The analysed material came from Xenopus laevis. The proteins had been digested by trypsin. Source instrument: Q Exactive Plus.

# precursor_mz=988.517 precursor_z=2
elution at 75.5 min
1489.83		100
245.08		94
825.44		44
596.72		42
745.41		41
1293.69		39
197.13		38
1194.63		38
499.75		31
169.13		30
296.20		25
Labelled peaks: {"int. PV-CO": 169.13, "int. PV": 197.13, "b2": 245.08, "y13++": 745.41, "y7": 825.44, "y10": 1194.63, "y11": 1293.69, "y13": 1489.83}
Best candidate: EDLEPVVQQLFTLSTEK 0.90
Modified residues: none | Chemical formula: C88H142N20O31 | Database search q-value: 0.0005 | Observed mass: 1975.019 Da | Order taken from the database: E1-D2, L3-E4, P5-V6, Q8-L10, F11-K17